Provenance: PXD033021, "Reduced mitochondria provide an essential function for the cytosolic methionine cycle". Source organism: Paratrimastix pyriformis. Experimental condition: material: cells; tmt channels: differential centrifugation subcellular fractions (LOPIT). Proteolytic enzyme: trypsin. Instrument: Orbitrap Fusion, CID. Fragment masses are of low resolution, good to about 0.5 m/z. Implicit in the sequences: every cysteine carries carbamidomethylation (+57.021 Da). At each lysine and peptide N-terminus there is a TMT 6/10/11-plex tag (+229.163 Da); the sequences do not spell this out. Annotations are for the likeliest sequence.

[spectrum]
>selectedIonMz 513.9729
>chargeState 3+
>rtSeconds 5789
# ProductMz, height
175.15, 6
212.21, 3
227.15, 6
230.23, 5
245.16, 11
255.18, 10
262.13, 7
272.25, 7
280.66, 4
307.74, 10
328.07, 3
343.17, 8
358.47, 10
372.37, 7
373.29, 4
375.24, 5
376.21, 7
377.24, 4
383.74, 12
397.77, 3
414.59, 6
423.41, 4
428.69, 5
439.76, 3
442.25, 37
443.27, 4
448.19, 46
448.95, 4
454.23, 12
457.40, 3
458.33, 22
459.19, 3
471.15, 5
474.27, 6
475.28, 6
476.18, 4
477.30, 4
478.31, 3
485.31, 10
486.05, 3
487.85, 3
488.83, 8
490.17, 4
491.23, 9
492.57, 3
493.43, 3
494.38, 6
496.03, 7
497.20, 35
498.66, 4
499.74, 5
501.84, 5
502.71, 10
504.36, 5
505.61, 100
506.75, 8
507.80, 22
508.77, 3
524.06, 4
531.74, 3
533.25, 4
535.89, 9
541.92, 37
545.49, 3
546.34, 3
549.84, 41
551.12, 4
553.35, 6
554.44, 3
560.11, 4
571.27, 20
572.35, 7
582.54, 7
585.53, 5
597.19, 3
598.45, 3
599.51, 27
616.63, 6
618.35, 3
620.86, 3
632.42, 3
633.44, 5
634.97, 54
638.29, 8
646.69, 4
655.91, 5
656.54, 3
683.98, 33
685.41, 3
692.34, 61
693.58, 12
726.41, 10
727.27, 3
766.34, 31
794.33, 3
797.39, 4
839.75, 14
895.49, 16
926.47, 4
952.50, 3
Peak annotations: [(175.15, "y1"), (272.25, "y2"), (442.25, "y4"), (571.27, "y5"), (797.39, "y7"), (926.47, "y8"), (541.92, "y9++"), (458.33, "b2"), (307.74, "b3++"), (485.31, "b6++"), (549.84, "b7++"), (634.97, "b9++"), (255.18, "y2-NH3"), (726.41, "b4-NH3"), (343.17, "y3 or b1"), (599.51, "y10++ or b8++"), (443.27, "y4 M+1"), (459.19, "b2 M+1"), (572.35, "y5 M+1"), (727.27, "b4-NH3 M+1")]
Putative peptide: IDRELLEVAPR
How sure: confident, 99%
Modified residues: only the fixed ones
Monoisotopic mass: 1538.8983 Da
Error: -0.9 ppm
Neutral mass: 1538.897 Da